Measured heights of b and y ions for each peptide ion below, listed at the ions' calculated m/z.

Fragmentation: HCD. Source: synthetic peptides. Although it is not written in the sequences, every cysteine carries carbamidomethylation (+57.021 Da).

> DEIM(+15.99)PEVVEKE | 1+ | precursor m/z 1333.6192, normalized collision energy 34
245.077 390 b_2
276.155 280 y_2
358.161 889 b_3
405.198 210 y_3
504.266 290 y_4
505.196 869 b_4
602.249 30 b_5
603.335 330 y_5
731.292 160 b_6
732.377 30 y_6
829.430 999 y_7
830.360 240 b_7
929.428 110 b_8
976.466 90 y_8
1058.471 30 b_9
1089.550 20 y_9
1218.592 20 y_10

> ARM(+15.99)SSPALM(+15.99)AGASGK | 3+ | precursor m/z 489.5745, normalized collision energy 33
147.113 80 y_1
204.134 150 y_2
228.146 30 b_2
275.126 60 b_5++
291.166 280 y_3
319.152 60 y_7++
323.652 220 b_6++
359.171 120 b_7++
362.203 110 y_4
375.181 30 b_3
375.694 70 y_8++
415.713 120 b_8++
419.225 390 y_5
459.739 70 y_10++
462.213 30 b_4
489.231 40 b_9++
490.262 779 y_6
549.245 400 b_5
620.289 20 y_13++
637.297 500 y_7
646.298 20 b_6
717.335 999 b_7
750.381 180 y_8
821.419 70 y_9
830.419 310 b_8
918.471 40 y_10

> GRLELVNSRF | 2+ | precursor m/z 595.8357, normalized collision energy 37
166.086 314 y_1
214.130 428 b_2
322.187 86 y_2
327.214 86 b_3
409.219 143 y_3
456.257 685 b_4
513.296 599 b_9++
523.262 485 y_4
567.325 57 y_9++
569.341 771 b_5
622.331 685 y_5
668.409 799 b_6
735.415 999 y_6
782.452 571 b_7
864.457 771 y_7
869.484 257 b_8
977.541 799 y_8

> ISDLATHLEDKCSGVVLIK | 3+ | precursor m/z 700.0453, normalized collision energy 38
147.113 859 y_1
187.144 50 y_3++
201.123 629 b_2
260.197 649 y_2
316.150 999 b_3
373.281 490 y_3
429.234 40 b_4
472.349 320 y_4
628.439 190 y_6
715.471 190 y_7
738.378 320 b_7
813.893 120 b_15++
835.451 150 y_15++
863.427 60 b_16++
875.502 230 y_8
891.993 50 y_16++
993.022 180 y_18++
1003.597 120 y_9
1095.532 70 b_10
1118.624 70 y_10
1247.666 220 y_11
1360.750 170 y_12

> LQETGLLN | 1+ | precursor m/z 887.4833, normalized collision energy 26
242.150 210 b_2
246.145 260 y_2
371.193 240 b_3
472.240 290 b_4
517.298 350 y_5
529.262 470 b_5
642.346 999 b_6
646.341 280 y_6
755.430 749 b_7

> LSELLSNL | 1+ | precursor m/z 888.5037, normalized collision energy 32
201.123 210 b_2
246.145 120 y_2
330.166 999 b_3
333.177 50 y_3
443.250 619 b_4
446.261 60 y_4
556.334 90 b_5
643.366 50 b_6

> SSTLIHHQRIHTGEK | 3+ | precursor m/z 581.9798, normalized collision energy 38
147.113 280 y_1
175.071 290 b_2
276.119 190 b_3
276.155 70 y_2
333.177 260 y_3
389.203 150 b_4
434.225 430 y_4
484.767 150 y_8++
502.287 10 b_5
530.786 40 b_9++
553.297 769 y_9++
571.283 160 y_5
621.826 999 y_10++
639.346 70 b_6
655.857 50 b_11++
678.368 519 y_11++
684.367 110 y_6
734.910 310 y_12++
785.434 390 y_13++
828.950 80 y_14++
840.469 170 y_7
968.527 290 y_8
1105.586 420 y_9
1242.645 100 y_10

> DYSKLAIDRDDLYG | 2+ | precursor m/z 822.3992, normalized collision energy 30
239.103 190 y_2
279.098 270 b_2
352.187 30 y_3
366.130 180 b_3
494.225 110 b_4
589.296 290 b_10++
607.309 340 b_5
639.838 180 y_11++
646.810 559 b_11++
678.346 120 b_6
683.354 200 y_12++
703.352 180 b_12++
738.342 170 y_6
764.886 140 y_13++
784.883 150 b_13++
853.369 320 y_7
906.457 50 b_8
966.453 420 y_8
1037.490 999 y_9
1150.574 879 y_10
1177.585 50 b_10
1278.669 150 y_11
1292.612 130 b_11
1365.701 100 y_12
1405.696 150 b_12

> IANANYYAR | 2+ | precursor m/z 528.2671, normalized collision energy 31
175.119 150 y_1
185.128 380 b_2
246.156 110 y_2
299.171 190 b_3
370.208 40 b_4
379.185 20 y_6++
409.219 180 y_3
436.206 50 y_7++
471.725 20 y_8++
484.251 10 b_5
572.283 260 y_4
686.326 420 y_5
757.363 350 y_6
871.406 999 y_7
942.443 589 y_8